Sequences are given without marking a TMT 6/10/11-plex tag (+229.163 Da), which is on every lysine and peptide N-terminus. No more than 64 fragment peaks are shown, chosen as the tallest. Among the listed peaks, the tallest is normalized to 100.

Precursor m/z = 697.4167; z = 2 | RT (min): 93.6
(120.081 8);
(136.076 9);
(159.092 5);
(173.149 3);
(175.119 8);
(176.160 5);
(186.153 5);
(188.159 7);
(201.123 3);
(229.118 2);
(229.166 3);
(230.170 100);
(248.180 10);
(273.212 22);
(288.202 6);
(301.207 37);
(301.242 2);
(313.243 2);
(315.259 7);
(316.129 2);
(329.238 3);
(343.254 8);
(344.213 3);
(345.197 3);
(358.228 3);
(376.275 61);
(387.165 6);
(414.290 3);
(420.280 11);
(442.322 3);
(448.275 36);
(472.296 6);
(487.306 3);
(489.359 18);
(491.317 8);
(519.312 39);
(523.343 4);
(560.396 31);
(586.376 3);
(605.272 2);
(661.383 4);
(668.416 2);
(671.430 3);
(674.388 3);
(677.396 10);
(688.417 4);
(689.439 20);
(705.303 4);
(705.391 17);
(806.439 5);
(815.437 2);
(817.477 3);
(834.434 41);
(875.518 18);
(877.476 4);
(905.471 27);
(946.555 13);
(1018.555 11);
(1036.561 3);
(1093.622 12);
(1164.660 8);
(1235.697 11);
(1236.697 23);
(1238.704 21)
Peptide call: AFAWEAIK
Conf.: 99%
Modifications: only the fixed ones; Elemental formula: C62[13C]8H106N12[15N]2O15; Monoisotopic mass: 1392.8171 Da; Precursor error: +1.2 ppm; Intensity explained: 74%; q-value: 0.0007; Observed mass: 1392.819 Da
Peaks accounted for:
- 376.275: y1
- 489.359: y2
- 560.396: y3
- 689.439: y4
- 875.518: y5
- 946.555: y6
- 1093.622: y7
- 301.207: b1
- 448.275: b2
- 519.312: b3
- 705.391: b4
- 834.434: b5
- 905.471: b6
- 1018.555: b7
- 671.430: y4-H2O
- 273.212: a1
- 420.280: a2
- 491.317: a3
- 677.396: a4
- 806.439: a5
- 877.476: a6
- 316.129: int. WE
- 387.165: int. AWE
- 120.081: immonium F
- 159.092: immonium W
- 230.170: whole tag

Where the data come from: The analysed material came from Drosophila melanogaster. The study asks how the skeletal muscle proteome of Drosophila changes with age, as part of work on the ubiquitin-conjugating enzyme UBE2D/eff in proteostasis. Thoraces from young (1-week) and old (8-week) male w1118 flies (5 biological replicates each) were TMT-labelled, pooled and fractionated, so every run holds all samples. Recorded for this sample: run type: fraction series; strain: w1118; material: thorax (skeletal muscle), male; mixed conditions: age 1 week and 8 weeks; fraction: 7. Enzyme: trypsin. Note that the data were acquired on Orbitrap Fusion with HCD fragmentation.